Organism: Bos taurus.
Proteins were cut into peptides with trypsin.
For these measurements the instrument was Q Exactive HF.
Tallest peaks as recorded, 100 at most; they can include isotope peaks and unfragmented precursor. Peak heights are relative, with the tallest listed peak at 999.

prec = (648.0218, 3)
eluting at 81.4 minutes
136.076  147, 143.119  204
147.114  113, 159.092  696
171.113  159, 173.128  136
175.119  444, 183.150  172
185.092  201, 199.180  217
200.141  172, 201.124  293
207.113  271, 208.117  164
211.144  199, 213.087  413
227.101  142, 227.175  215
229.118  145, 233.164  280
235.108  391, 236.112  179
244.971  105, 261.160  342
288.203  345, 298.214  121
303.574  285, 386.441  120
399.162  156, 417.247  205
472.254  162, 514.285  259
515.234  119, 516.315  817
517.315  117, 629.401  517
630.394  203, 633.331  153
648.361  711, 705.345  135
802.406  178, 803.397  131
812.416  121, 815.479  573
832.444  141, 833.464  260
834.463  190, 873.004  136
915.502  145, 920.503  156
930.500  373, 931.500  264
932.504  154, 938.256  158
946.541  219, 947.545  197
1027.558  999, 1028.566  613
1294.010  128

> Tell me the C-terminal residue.
Arginine, written R.

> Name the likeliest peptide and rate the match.
FLAQEVNIPDWIVELR - high, 99%

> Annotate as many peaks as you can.
m/z 1027.558: y8
m/z 516.315: y4
m/z 159.092: W immonium
m/z 1028.566: y8 13C
m/z 815.479: y6
m/z 629.401: y5
m/z 175.119: y1
m/z 213.087: internal PD
m/z 930.500: y7
m/z 288.203: y2
m/z 261.160: b2
m/z 201.124: internal EV-CO
m/z 233.164: a2
m/z 931.500: y7 13C
m/z 514.285: y8++
m/z 417.247: y3
m/z 185.092: internal PD-CO
m/z 211.144: internal IP
m/z 802.406: b7
m/z 183.150: internal IP-CO
m/z 932.504: y7 13C2
m/z 229.118: internal EV
m/z 915.502: b8
m/z 832.444: y14-H2O++
m/z 517.315: y4 13C

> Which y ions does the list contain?
y1, y2, y3, y4, y5, y6, y7 and y8.

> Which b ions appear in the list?
b2, b7 and b8.